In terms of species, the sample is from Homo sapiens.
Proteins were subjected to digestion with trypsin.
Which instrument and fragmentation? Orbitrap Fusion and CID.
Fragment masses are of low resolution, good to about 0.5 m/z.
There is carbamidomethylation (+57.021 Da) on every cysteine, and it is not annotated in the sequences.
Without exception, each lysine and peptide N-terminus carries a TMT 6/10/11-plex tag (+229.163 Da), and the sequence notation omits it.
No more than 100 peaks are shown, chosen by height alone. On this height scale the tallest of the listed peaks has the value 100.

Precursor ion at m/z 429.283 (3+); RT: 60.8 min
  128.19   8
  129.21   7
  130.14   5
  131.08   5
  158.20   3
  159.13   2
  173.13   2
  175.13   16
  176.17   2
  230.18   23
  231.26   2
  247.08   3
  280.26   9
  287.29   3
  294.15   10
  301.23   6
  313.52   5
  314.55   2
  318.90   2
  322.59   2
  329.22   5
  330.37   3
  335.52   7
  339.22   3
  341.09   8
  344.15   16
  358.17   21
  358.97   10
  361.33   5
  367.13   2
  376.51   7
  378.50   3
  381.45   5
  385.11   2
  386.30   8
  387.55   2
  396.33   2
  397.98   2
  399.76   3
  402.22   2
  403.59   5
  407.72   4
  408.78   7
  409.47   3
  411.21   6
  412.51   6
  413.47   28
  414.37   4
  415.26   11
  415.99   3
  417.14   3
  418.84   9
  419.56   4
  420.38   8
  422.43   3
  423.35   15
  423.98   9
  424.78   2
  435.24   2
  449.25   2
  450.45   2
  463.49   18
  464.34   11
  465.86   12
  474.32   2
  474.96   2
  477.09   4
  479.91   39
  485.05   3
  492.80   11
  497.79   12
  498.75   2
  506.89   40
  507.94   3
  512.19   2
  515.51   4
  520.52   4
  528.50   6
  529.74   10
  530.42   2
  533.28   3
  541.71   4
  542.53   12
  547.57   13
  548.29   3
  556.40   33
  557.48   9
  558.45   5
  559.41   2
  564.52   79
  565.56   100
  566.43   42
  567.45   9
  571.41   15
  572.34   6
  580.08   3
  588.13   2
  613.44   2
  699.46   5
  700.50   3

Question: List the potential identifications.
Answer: KQLPSVR (95%)

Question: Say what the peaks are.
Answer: 175.13 y1, 571.41 y5, 699.46 y6, 294.15 b1++, 358.17 b2++, 463.49 b4++, 506.89 b5++, 556.40 b6++, 344.15 y3-NH3, 497.79 b5-H2O++, 547.57 b6-H2O++, 423.35 precursor-H2O+++, 572.34 y5 isotope, 700.50 y6 isotope